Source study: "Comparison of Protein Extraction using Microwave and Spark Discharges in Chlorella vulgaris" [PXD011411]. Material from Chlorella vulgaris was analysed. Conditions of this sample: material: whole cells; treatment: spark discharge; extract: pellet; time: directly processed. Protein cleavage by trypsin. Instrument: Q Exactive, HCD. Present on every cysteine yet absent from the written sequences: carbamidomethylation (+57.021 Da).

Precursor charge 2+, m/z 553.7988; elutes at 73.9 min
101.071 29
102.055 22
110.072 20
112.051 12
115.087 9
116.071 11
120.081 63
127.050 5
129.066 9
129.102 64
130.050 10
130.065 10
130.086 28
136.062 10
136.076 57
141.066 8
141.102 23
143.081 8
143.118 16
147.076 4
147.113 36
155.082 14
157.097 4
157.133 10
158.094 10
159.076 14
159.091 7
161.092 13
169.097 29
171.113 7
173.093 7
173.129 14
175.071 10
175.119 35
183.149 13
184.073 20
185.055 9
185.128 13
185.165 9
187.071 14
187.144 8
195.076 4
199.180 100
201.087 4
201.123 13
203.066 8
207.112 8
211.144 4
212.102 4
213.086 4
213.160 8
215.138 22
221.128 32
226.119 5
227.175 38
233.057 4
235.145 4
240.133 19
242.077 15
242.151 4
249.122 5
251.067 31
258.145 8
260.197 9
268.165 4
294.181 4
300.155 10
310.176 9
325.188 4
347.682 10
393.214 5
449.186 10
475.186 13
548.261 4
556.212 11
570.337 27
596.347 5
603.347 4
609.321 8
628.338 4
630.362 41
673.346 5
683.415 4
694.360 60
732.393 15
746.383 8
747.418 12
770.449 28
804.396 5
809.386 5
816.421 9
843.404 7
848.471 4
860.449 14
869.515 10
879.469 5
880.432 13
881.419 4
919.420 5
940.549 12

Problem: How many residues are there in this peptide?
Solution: The peptide has 10 residues.

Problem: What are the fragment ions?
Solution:
imm. F	120.081
y_1-H2O	129.102
y_1-NH3	130.086
y_1	147.113
a_2	199.180
b_2	227.175
int. LAD	300.155
y_6(2+)	347.682
y_3	393.214
int. PGFM[+15.9949]	449.186
y_6-CH4SO	630.362
y_6	694.360
y_7	809.386
y_8-CH4SO	816.421
b_8-H2O	843.404

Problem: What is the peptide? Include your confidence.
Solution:
#1 LLADPGFM[+15.9949]VK	98%

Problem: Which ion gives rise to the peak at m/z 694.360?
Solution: m/z 694.360 corresponds to y_6, i.e. the last 6 residues (PGFMVK), charge 1+.

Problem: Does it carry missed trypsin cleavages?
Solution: No missed cleavages.